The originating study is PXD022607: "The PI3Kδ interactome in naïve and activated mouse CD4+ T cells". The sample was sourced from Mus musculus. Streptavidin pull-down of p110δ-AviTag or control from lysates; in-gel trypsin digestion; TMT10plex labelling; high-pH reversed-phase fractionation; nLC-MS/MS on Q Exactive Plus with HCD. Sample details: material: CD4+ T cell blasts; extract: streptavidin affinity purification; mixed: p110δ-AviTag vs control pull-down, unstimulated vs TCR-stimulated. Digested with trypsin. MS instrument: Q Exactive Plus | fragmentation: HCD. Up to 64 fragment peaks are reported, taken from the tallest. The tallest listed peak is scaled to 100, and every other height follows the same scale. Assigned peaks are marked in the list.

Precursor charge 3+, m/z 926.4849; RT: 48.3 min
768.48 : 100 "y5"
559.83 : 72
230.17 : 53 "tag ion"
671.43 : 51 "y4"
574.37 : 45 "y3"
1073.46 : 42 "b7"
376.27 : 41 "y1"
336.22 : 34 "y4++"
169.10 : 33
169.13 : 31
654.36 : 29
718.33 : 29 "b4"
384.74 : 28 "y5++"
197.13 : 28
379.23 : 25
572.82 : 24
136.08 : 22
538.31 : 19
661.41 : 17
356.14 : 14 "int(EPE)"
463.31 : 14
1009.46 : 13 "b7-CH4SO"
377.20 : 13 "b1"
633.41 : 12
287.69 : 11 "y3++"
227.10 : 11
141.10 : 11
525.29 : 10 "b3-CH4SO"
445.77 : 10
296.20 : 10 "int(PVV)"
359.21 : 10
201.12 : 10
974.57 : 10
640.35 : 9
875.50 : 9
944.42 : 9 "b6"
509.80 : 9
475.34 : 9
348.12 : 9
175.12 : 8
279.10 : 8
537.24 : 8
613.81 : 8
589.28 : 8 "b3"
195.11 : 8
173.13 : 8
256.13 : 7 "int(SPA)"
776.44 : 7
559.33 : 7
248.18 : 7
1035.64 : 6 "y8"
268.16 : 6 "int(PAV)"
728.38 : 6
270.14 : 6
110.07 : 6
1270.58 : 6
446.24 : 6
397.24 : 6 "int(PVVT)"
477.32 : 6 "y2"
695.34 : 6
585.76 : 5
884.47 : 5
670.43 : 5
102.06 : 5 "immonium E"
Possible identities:
#1 [TMT6plex]-M[Oxidation]PDEPEEPVVTVSSPAVPPPTK[TMT6plex]: 0.90
Modified residues: a TMT 6/10/11-plex tag on the N-terminus, oxidation on M1 and a TMT 6/10/11-plex tag on K22; Calculated mass: 2776.4610 Da; Precursor error: -10.1 ppm; Bond coverage: 11 of 21; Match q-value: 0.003; Protein: Bromodomain-containing protein 4 (Brd4, Q9ESU6); Observed mass: 2776.433 Da; Order not shown by the fragments: P2-D3, P5-E6, P8-S14, P15-V17